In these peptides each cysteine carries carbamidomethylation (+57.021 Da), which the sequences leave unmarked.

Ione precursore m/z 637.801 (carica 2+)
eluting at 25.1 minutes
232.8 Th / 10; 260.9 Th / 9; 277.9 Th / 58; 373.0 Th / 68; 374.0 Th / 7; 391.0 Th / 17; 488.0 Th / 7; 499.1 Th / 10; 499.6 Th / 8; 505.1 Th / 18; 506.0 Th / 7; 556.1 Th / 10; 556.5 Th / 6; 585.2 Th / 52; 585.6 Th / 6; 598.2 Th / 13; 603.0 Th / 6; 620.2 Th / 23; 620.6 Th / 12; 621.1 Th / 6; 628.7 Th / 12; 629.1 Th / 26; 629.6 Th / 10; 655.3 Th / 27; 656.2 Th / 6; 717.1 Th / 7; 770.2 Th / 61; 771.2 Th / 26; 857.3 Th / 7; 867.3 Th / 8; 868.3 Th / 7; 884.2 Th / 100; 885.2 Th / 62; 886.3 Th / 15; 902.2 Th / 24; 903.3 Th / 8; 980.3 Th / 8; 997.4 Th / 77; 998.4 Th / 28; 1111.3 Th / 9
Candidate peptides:
  YNINN[+0.9840]GGPAPEK	firm
Formula: C55H83N15O20
Intensity explained: 80%
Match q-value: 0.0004
Residues whose order the peaks leave open: G7-A9, P10-K12
Labelled peaks: b2-NH3 = 260.9 | b2 = 277.9 | y3 = 373.0 | b3 = 391.0 | b4-NH3 = 488.0 | y10^2+ = 499.1 | b4 = 505.1 | b4 13C = 506.0 | y11^2+ = 556.1 | y6 = 598.2 | b5-NH3 = 603.0 | b5 = 620.2 | precursor-H2O^2+ = 628.7 | y7 = 655.3 | y7 13C = 656.2 | b7-NH3 = 717.1 | y8 = 770.2 | y8 13C = 771.2 | y9-NH3 = 867.3 | y9 = 884.2 | y9 13C = 885.2 | b9 = 902.2 | b9 13C = 903.3 | y10-NH3 = 980.3 | y10 = 997.4 | y10 13C = 998.4 | y11 or b11-NH3 = 1111.3

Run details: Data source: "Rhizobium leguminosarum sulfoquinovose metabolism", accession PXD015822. Biological source: Rhizobium cf. leguminosarum. Conditions of this sample: material: whole cell lysate; treatment: sulfoquinovose. Protease used: trypsin. Recorded with CID fragmentation (instrument: LTQ Orbitrap Elite). The fragment scans are low resolution (about ±0.5 m/z).